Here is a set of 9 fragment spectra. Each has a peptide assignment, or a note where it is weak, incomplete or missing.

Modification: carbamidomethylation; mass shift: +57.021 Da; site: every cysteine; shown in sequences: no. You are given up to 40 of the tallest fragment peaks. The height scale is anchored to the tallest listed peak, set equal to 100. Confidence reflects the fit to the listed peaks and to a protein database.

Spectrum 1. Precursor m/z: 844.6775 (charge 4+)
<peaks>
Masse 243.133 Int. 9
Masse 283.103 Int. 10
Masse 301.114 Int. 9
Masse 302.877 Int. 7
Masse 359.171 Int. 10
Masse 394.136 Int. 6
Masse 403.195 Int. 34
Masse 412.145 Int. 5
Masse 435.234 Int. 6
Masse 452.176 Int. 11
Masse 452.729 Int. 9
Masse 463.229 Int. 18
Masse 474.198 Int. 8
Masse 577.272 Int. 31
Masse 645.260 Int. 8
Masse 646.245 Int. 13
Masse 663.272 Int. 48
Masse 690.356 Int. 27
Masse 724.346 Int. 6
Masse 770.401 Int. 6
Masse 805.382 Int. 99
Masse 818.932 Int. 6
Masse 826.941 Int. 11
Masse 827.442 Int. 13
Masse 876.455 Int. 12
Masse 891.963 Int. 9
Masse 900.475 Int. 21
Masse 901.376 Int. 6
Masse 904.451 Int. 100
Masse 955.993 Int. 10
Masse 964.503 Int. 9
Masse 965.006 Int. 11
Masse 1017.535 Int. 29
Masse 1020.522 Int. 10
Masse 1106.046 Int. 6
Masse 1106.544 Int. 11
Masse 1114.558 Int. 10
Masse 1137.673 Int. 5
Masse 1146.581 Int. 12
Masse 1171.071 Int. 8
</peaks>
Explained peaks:
463.229: b4
577.272: b5 +N
690.356: b6 +I
805.382: b7 +D
403.195: b7(2+)
904.451: b8 +V
452.729: b8(2+)
1017.535: b9 +L
1146.581: b10 +E
1171.071: y20-18(2+)
435.234: a4
876.455: a8
243.133: int. LE
Proposed sequence: [Delta:H(2)C(2)]-LGEHNIDVLEGGEQFIDAEKIIRHPDYNK, very low

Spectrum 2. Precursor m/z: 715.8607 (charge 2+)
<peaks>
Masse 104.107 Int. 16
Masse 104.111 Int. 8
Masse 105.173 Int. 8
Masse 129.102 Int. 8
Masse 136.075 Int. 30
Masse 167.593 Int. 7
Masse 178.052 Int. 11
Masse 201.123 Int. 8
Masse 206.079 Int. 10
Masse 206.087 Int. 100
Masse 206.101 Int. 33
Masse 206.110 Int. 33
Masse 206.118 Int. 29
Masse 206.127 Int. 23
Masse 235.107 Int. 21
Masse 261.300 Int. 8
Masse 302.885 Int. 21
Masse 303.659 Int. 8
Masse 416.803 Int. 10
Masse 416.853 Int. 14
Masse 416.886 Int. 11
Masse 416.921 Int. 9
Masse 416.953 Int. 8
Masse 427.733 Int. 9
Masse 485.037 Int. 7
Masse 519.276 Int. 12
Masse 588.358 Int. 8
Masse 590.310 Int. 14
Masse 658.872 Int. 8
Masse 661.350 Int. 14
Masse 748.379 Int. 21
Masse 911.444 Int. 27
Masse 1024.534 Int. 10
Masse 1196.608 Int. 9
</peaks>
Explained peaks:
519.276: y4
590.310: y5 +A
661.350: y6 +A
748.379: y7 +S
911.444: y8 +Y
1024.534: y9 +L
1196.608: y11 +TA
235.107: b2 +YA
129.102: y1-18
136.075: immonium Y
Proposed sequence: YATALYSAASK[Formyl]EK, moderate; else YATALYSAAS[Formyl]KEK, very low
From protein: ATP synthase peripheral stalk subunit OSCP, mitochondrial (Atp5po, Q9DB20)

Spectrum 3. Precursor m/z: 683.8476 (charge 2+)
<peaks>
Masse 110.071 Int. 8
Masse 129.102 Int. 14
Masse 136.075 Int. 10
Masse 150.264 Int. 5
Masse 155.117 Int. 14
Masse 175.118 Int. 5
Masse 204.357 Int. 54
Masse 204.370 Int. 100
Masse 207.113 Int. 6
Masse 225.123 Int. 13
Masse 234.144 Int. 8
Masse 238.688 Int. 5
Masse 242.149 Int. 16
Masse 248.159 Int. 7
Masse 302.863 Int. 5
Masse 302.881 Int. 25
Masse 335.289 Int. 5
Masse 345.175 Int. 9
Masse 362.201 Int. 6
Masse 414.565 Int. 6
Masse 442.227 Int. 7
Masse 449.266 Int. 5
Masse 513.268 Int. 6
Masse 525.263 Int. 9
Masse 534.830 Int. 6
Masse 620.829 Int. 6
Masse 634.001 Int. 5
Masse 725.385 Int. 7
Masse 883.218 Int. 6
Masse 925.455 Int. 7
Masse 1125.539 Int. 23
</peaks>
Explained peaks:
234.144: y2 +SK
362.201: y3 +Q
525.263: y4 +Y
725.385: y6 +SL
925.455: y8 +AE
1125.539: y10 +AE
242.149: b2 +[Delta:H(2)C(2)]-SK
442.227: b4 +AE
513.268: b5 +A
129.102: y1-18
345.175: y3-17
225.123: b2-17
136.075: immonium Y
Proposed sequence: [Delta:H(2)C(2)]-SKAEAESLYQSK, moderate

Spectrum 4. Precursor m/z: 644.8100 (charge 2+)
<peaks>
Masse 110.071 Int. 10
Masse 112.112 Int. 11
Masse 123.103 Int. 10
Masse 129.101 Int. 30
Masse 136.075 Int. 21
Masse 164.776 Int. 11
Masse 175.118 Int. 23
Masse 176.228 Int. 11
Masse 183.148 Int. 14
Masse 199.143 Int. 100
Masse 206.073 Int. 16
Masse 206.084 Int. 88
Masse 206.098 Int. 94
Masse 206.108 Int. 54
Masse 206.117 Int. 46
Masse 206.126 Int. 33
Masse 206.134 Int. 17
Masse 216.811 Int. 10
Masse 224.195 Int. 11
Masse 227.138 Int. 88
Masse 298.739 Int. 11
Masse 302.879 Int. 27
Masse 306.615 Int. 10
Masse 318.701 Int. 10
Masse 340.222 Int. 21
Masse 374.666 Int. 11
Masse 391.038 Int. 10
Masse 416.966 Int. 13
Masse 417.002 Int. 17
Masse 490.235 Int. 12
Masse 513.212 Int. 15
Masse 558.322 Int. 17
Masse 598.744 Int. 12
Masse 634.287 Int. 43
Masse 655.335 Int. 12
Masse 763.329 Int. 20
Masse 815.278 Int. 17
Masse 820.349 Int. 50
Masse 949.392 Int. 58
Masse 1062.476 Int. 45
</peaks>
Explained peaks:
175.118: y1 +R
490.235: y6
634.287: y8 +GS
763.329: y9 +E
820.349: y10 +G
949.392: y11 +E
1062.476: y12 +L
227.138: b2 +[Delta:H(2)C(2)]-SL
340.222: b3 +L
199.143: a2
Proposed sequence: [Delta:H(2)C(2)]-SLLEGEGSSGGGGR, moderate

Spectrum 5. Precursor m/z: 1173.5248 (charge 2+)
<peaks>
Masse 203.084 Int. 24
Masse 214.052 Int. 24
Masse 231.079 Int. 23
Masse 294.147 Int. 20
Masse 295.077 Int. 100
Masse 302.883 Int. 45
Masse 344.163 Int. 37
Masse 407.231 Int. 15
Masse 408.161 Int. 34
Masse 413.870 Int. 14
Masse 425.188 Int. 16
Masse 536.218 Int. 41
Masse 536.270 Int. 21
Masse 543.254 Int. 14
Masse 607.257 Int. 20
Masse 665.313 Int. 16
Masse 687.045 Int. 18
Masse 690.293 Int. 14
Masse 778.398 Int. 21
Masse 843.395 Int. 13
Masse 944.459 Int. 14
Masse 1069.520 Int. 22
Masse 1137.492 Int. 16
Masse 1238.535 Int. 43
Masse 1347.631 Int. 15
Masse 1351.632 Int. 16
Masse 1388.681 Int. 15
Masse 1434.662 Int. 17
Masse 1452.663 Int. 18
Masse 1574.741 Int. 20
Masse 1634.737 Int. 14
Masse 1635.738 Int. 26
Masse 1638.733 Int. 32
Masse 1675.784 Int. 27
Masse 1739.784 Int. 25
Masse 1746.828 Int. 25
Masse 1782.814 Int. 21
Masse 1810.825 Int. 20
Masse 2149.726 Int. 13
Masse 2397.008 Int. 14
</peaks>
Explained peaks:
294.147: y2 +M[Oxidation]K
407.231: y3 +L
536.270: y4 +E
665.313: y5 +E
778.398: y6 +I
1137.492: y9 +EDD
1238.535: y10 +T
1351.632: y11 +I
1452.663: y12 +T
1638.733: y14 +GE
1739.784: y15 +T
1810.825: y16 +A
295.077: b2 +MM[Dioxidation]
408.161: b3 +L
536.218: b4 +Q
607.257: b5 +A
944.459: y8-64
1388.681: y12-64
1434.662: y12-18
1574.741: y14-64
1675.784: y15-64
1746.828: y16-64
690.293: b6-18
Proposed sequence: MM[Dioxidation]LQATGETITEDDIEELM[Oxidation]K, low; else M[Dioxidation]MLQATGETITEDDIEELM[Oxidation]K, low
From protein: Troponin C, slow skeletal and cardiac muscles (Tnnc1, P19123)

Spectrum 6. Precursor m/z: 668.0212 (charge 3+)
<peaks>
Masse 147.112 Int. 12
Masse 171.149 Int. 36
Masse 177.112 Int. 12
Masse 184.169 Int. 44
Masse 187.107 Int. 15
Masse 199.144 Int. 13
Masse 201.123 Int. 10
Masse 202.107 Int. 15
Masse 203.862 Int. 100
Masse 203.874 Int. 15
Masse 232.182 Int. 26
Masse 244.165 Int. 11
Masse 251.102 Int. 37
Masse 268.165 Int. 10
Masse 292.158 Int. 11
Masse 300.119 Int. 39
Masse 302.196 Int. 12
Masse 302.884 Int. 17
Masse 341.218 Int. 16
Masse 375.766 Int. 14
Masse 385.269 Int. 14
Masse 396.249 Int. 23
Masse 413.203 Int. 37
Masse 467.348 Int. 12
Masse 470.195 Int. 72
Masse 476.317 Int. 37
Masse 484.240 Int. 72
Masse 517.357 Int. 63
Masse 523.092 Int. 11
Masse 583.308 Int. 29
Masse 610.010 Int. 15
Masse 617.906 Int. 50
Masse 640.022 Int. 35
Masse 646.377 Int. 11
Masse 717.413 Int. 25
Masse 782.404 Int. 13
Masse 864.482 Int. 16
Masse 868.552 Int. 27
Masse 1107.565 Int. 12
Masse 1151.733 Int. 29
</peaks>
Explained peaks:
147.112: y1 +K
646.377: y6
717.413: y7 +A
864.482: y8 +F
1107.565: y10 +DQ
300.119: b3 +[Delta:H(2)C(2)]-SGE
413.203: b4 +L
484.240: b5 +A
583.308: b6 +V
782.404: b8 +QA
201.123: y2-17
Proposed sequence: [Delta:H(2)C(2)]-SGELAVQALDQFATVVEAK, high
Modifications: an acetaldehyde adduct on the N-terminus
Calculated mass: 2001.0419 Da
Bond coverage: 10 of 18
From protein: Very long-chain specific acyl-CoA dehydrogenase, mitochondrial (Acadvl, P50544)

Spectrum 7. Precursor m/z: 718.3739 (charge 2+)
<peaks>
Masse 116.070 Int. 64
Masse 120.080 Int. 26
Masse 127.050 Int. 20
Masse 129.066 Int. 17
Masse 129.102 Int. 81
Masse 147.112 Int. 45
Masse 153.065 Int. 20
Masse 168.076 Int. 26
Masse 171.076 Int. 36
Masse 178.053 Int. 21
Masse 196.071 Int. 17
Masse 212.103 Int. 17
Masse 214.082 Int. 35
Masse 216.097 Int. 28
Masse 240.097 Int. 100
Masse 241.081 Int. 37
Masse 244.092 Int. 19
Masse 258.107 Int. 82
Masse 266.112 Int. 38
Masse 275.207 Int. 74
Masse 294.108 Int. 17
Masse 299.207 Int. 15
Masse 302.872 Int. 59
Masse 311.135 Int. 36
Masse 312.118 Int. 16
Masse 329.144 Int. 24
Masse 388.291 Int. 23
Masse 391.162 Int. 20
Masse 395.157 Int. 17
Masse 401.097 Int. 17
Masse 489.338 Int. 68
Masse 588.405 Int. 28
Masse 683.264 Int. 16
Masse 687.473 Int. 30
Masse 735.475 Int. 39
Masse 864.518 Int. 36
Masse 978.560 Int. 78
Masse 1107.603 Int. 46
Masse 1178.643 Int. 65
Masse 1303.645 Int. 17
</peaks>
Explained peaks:
147.112: y1 +K
275.207: y2 +K
388.291: y3 +L
489.338: y4 +T
588.405: y5 +V
735.475: y6 +F
864.518: y7 +E
978.560: y8 +N
1107.603: y9 +E
1178.643: y10 +A
129.102: y1-18
391.162: int. NEF
120.080: immonium F
Proposed sequence: PCAENEFVTLKK, high
Modifications: only the fixed ones
Elemental formula: C63H102N16O20S
Calculated mass: 1434.7177 Da
Bond coverage: 10 of 11
From protein: Keratin, type II cuticular Hb2 (Krt82, Q99M74)

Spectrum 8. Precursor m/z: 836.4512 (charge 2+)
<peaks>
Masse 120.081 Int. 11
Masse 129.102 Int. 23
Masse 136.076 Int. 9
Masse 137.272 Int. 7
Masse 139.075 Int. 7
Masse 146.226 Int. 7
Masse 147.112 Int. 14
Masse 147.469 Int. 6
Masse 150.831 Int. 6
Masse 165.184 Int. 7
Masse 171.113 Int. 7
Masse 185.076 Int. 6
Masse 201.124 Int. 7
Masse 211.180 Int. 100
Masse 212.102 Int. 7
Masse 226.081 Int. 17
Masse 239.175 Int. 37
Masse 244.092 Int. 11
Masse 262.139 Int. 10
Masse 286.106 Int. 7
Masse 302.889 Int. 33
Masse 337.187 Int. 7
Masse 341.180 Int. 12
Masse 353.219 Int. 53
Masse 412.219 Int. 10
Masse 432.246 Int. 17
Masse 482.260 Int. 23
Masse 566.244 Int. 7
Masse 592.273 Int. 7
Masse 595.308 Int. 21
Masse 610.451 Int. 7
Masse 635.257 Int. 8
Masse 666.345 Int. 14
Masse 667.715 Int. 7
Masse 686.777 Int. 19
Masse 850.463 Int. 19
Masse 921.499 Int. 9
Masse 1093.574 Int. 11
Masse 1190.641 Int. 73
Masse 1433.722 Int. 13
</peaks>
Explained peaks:
147.112: y1 +K
262.139: y2 +D
432.246: y4 +GL
595.308: y5 +Y
666.345: y6 +A
850.463: y8 +AL
921.499: y9 +A
1190.641: y12 +PTA
1433.722: y14 +NE
239.175: b2 +[Delta:H(2)C(2)]-VI
353.219: b3 +N
482.260: b4 +E
129.102: y1-18
211.180: a2
171.113: int. GL
226.081: int. NE-18
244.092: int. NE
341.180: int. PTAA
412.219: int. PTAAA
136.076: immonium Y
Proposed sequence: [Delta:H(2)C(2)]-VINEPTAAALAYGLDK, high
Modifications: an acetaldehyde adduct on the N-terminus
Calculated mass: 1670.8879 Da
Bond coverage: 10 of 15
From protein: Stress-70 protein, mitochondrial (Hspa9, P38647)

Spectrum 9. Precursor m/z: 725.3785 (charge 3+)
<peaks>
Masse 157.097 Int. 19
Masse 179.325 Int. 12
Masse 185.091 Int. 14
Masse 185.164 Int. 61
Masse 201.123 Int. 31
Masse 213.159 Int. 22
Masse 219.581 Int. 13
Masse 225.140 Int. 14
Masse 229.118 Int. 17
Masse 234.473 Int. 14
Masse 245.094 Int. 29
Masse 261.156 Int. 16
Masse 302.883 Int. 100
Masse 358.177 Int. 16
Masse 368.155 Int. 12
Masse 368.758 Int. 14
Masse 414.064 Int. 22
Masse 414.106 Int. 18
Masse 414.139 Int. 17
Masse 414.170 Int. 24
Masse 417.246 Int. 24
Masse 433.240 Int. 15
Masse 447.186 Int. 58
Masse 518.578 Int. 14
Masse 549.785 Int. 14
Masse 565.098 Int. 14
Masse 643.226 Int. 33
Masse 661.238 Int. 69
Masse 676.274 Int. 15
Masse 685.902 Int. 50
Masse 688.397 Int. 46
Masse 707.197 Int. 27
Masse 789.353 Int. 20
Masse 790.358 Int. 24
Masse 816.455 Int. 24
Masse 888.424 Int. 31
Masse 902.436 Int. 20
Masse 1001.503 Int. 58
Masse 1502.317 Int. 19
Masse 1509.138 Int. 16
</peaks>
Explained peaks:
261.156: y2 +NK
417.246: y3 +K[Formyl]
688.397: y6 +TVA
816.455: y7 +Q
213.159: b2 +VL
888.424: b7
1001.503: b8 +L
549.785: b9(2+) +P
185.164: a2
358.177: int. LPM[Oxidation]
Proposed sequence: VLDFEHFLPM[Oxidation]LQTVAK[Formyl]NK, very low

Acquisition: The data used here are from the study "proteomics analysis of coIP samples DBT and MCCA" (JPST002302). The biological source of the sample is Mus musculus. Co-immunoprecipitation proteomics from mouse hearts to examine interaction partners of BCKDH complex component DBT and of MCCA in wild type versus mitolnc-deficient mice. Specific antibody pull-downs are compared with IgG control pull-downs, with three biological replicates per group, each analysed as several runs. The peptides come from proteins digested with trypsin. These are HCD spectra acquired on Q Exactive.